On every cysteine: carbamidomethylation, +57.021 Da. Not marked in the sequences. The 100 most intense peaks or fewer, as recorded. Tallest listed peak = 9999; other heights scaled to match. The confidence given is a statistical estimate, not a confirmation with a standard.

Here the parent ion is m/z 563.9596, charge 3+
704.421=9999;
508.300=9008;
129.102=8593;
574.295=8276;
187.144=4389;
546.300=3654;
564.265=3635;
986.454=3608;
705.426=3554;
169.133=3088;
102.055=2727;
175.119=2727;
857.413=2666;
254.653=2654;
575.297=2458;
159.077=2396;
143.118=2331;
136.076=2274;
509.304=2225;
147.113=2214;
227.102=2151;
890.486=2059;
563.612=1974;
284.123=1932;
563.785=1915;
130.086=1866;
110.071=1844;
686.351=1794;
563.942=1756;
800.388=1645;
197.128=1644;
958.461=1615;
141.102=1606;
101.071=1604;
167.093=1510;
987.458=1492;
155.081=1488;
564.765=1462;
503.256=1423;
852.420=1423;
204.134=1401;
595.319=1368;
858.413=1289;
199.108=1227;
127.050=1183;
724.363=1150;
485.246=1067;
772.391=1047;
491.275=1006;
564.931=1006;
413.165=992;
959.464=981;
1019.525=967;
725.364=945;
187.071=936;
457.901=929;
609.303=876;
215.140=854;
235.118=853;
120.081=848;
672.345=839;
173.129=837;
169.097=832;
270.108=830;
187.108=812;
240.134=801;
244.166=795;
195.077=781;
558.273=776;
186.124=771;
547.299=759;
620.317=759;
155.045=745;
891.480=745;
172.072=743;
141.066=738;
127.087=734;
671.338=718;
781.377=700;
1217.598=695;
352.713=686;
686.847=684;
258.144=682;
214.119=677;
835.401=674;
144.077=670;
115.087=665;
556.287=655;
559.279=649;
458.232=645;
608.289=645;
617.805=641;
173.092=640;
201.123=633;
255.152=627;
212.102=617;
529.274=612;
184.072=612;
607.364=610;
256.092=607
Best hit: RATSSAPEGEPVPHVR - confident
Modifications: none
Chemical formula: C71H116N24O24
Theoretical neutral mass: 1688.8594 Da
Bond coverage: 9 of 15
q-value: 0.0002
From protein: Apoptosis-inducing factor 1, mitochondrial (AIFM1, F6WXF6)
Taxon: Equus caballus
Order not shown by the fragments: R1-S5, P13-V15
Interpreted peaks: {"102.055": "imm(E)", "110.071": "imm(H)", "175.119": "y1", "254.653": "y4²⁺", "255.152": "y4²⁺ M+1", "284.123": "int. PEG", "352.713": "y6²⁺", "413.165": "int. PEGE", "485.246": "b5-H2O", "491.275": "y4-NH3", "503.256": "b5", "508.300": "y4", "509.304": "y4 M+1", "546.300": "a6", "547.299": "a6 M+1", "556.287": "b6-H2O", "574.295": "b6", "575.297": "b6 M+1", "607.364": "y5", "672.345": "y13-H2O²⁺", "704.421": "y6", "705.426": "y6 M+1", "772.391": "a8", "800.388": "b8", "857.413": "b9", "858.413": "b9 M+1", "890.486": "y8", "958.461": "a10", "959.464": "a10 M+1", "986.454": "b10", "987.458": "b10 M+1", "1019.525": "y9"}

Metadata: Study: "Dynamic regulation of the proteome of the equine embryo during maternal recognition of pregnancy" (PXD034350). The biological source of the sample is Equus caballus. Experimental condition: material: embryo (conceptus). Proteolysis: trypsin. Fragmentation was carried out by HCD, with Q Exactive HF as the instrument.